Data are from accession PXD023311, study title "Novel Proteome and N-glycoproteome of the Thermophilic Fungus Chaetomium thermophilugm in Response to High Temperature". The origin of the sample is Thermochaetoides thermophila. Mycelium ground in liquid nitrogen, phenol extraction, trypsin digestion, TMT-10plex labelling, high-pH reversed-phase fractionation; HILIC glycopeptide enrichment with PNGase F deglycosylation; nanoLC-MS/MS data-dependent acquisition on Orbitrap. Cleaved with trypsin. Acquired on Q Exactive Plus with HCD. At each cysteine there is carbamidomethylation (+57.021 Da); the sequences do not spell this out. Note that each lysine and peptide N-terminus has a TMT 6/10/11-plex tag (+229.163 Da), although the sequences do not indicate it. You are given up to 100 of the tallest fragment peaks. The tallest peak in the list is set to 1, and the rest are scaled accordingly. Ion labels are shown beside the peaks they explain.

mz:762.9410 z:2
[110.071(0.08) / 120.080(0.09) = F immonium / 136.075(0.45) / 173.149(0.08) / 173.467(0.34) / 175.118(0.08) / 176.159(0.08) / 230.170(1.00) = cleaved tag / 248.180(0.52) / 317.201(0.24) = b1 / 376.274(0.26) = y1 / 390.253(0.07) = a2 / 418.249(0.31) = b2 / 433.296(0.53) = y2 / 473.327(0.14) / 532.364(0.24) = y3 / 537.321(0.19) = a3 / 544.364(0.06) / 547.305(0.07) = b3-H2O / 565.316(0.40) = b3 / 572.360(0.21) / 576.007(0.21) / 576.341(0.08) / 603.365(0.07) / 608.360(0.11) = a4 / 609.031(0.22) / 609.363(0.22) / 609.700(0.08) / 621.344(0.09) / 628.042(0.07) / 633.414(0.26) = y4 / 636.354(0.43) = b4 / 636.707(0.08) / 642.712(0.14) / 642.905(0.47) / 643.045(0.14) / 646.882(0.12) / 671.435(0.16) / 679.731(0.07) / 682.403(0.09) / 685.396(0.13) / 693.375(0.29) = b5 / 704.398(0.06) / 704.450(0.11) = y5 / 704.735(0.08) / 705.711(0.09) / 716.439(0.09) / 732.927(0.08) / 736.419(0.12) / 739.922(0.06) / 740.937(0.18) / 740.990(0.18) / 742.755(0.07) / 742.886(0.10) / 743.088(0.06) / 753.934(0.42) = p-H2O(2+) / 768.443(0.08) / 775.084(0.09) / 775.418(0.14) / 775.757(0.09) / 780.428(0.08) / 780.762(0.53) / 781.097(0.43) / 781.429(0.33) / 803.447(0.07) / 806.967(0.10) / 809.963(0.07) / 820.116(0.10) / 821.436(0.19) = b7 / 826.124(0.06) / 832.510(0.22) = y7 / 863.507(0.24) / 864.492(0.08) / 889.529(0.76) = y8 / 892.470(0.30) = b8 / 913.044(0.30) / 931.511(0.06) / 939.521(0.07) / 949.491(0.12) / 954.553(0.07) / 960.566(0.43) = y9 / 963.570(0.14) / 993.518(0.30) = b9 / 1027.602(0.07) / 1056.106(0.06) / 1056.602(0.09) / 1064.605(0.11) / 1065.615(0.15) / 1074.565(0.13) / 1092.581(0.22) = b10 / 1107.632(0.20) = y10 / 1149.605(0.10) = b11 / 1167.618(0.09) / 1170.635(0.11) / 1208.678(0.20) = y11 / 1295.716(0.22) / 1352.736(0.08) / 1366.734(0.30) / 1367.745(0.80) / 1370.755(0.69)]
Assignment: STFAGAGATVGK (confidence 99%)
Modified residues: only the fixed ones | Molecular formula: C62[13C]8H115N15[15N]2O20 | Mass error: -2.5 ppm | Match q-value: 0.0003 | Taxon: Chaetomium thermophilum | Measured neutral mass: 1523.867 Da